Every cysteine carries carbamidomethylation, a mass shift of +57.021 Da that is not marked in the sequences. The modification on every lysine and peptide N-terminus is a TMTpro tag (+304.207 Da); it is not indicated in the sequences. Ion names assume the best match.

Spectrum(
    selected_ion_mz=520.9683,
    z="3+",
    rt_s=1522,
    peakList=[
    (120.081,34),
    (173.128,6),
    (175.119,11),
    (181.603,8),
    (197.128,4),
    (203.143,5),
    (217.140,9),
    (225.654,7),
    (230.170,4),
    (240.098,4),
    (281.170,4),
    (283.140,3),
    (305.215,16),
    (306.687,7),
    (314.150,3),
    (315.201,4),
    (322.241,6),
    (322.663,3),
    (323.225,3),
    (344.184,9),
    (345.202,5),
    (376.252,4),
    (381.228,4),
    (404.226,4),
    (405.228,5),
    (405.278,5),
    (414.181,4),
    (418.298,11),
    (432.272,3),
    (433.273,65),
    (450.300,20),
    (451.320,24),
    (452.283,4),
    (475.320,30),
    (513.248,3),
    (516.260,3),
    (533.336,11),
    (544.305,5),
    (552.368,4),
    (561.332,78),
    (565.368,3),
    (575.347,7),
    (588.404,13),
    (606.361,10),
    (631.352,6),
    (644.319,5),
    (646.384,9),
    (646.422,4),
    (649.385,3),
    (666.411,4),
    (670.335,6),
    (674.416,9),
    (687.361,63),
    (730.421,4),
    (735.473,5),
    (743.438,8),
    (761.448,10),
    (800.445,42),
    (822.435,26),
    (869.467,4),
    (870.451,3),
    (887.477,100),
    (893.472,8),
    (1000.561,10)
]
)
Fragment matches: y1 +R = 175.119, y3 +MV = 405.228, y6 +AT[-18.0106]Q = 687.361, y6 2+ = 344.184, y7 +L = 800.445, y8 +S = 887.477, y9 +I = 1000.561, b1 +Q = 433.273, b2 +Q = 561.332, b3 +I = 674.416, b4 +S = 761.448, y4-NH3 = 516.260, y6-NH3 = 670.335, y8-H2O = 869.467, y8-NH3 = 870.451, b2-NH3 = 544.305, b4-H2O = 743.438, a1 = 405.278, a2 = 533.336, a3 = 646.422, int(AT[-18.0106]Q) = 283.140, int(AT[-18.0106]QM) = 414.181, tag ion = 305.215
Best hit: QQISLAT[-18.0106]QMVR
How sure: 90%
Also possible: none
Mods: dehydration on T7
Calculated mass: 1559.8778 Da
Precursor error: +3.3 ppm
Intensity explained: 59%
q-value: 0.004
Source protein: T-complex protein 1 subunit epsilon (Cct5, P80316)
Protein's organism: Mus musculus
Observed mass: 1559.883 Da
Residues whose order the peaks leave open: A6-Q8, M9-V10

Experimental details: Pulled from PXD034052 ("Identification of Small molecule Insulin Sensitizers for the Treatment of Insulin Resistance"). The biological source of the sample is Mus musculus. Conditions of this sample: multiplex: pooled TMTpro-16plex channels of mixed experimental conditions. Proteins were cut into peptides with trypsin. Spectra from Orbitrap Eclipse, fragmentation method HCD.